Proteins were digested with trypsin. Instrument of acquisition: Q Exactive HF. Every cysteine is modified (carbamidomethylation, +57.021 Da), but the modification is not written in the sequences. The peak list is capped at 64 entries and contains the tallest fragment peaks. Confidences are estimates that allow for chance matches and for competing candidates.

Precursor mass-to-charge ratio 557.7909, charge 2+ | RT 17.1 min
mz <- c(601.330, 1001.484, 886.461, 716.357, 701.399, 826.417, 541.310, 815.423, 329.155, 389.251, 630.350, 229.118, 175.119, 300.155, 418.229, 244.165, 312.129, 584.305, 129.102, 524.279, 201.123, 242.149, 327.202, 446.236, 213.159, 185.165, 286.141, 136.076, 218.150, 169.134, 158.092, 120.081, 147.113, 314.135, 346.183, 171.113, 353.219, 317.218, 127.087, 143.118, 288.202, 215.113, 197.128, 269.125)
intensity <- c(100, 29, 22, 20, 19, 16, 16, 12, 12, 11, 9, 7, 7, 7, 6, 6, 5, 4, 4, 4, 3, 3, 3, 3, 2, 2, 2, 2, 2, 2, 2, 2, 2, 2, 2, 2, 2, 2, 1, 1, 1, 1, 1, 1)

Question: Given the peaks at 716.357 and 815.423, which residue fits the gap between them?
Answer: For a gap of 99.066, the match is valine (V), with residue mass 99.068.

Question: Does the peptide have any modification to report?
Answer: No, none to report.

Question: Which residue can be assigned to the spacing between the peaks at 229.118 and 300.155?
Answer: The step is 71.037; alanine (A) has residue mass 71.037 and matches it.

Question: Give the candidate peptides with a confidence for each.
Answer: IDAVDPDTIR, firm

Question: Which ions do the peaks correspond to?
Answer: 175.119 (y1) | 288.202 (y2) | 389.251 (y3) | 601.330 (y5) | 716.357 (y6) | 815.423 (y7) | 886.461 (y8) | 1001.484 (y9) | 229.118 (b2) | 300.155 (b3) | 158.092 (y1-NH3) | 584.305 (y5-NH3) | 201.123 (a2) | 143.118 (AV-CO internal) | 171.113 (AV internal) | 286.141 (DAV internal) | 314.135 (PDT internal)

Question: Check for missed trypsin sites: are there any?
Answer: Missed cleavages: none.

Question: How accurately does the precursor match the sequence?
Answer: The computed m/z is 557.7906; the error is therefore +0.6 ppm.

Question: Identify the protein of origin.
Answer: mitochondrial processing peptidase (PPAR00522_LOCUS13793, A0A7S0V6E6, Polytomella parva), residues 447 to 456.